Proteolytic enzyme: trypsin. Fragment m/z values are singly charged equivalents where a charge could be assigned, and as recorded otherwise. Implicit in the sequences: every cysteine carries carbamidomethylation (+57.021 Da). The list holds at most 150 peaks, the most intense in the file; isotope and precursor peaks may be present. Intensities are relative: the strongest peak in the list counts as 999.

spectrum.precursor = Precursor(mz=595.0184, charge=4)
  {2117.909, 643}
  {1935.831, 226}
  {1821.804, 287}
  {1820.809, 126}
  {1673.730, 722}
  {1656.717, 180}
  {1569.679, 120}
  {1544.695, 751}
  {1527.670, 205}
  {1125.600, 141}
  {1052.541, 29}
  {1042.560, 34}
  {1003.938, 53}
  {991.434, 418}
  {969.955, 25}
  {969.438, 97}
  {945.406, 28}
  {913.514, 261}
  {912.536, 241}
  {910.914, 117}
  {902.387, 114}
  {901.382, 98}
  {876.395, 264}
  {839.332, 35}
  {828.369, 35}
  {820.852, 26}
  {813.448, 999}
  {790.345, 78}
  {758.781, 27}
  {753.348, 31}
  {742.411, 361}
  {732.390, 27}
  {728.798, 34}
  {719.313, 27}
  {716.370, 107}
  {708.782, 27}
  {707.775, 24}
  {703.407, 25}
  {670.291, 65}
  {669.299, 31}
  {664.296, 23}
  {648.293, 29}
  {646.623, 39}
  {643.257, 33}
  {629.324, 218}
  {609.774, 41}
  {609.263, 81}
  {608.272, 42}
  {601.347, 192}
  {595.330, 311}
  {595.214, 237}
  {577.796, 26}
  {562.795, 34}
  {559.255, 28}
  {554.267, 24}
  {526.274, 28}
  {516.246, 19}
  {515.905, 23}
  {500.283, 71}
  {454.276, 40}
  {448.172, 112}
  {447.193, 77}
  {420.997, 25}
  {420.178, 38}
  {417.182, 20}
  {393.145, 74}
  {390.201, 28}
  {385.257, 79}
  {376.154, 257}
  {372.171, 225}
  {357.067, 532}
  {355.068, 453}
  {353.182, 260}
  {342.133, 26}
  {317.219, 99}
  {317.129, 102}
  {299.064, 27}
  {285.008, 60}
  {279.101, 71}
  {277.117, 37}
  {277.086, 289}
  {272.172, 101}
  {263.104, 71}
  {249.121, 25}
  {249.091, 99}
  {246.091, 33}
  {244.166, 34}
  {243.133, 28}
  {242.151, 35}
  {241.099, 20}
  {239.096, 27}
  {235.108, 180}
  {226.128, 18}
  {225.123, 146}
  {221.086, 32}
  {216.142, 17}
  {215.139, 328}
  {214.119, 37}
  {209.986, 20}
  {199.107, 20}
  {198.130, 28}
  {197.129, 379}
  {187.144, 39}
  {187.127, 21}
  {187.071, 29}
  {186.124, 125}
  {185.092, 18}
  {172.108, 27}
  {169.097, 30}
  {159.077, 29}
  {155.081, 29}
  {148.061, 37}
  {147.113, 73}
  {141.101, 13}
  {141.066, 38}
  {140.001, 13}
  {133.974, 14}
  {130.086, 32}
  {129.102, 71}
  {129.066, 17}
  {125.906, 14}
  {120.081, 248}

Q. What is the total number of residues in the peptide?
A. Residue count: 20.

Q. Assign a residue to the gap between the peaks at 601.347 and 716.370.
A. Between the peaks lies a gap of 115.023, matching aspartate (D), for which the residue mass is 115.027.

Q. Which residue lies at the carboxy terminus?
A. Lysine, i.e. K.

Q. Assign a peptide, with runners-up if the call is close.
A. ELQADFEGRNPEDCDFHGIK
Conf.: confident
Could also be: -

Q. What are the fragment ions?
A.
- 120.081: F immonium
- 129.102: y1-H2O
- 130.086: y1-NH3
- 147.113: y1
- 159.077: int. AD-CO
- 187.071: int. AD
- 215.139: a2
- 216.142: a2 13C
- 225.123: b2-H2O
- 226.128: b2-H2O 13C
- 235.108: int. DF-CO
- 242.151: int. LQ
- 243.133: b2
- 263.104: int. DF
- 277.117: int. FE
- 317.219: y3
- 353.182: b3-H2O
- 454.276: y4
- 601.347: y5
- 609.263: y10++
- 716.370: y6
- 828.369: y14-H2O++
- 876.395: y7
- 902.387: y15-NH3++
- 910.914: y15++
- 991.434: y8
- 1003.938: y17++
- 1527.670: y13-NH3
- 1544.695: y13
- 1656.717: y14-NH3
- 1673.730: y14
- 1820.809: y15
- 1935.831: y16
- 2117.909: y18-NH3

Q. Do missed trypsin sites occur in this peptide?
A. Yes, 1: after R9.

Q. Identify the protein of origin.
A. Protein BCCIP homolog (LOC113494719, A0A7E5VKX2, Trichoplusia ni), residues 41 to 60; it is shared, with other genes numbering 1.

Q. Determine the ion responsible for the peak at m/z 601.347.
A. For m/z 601.347, the assignment is y5: the last 5 residues (FHGIK), charge 1+.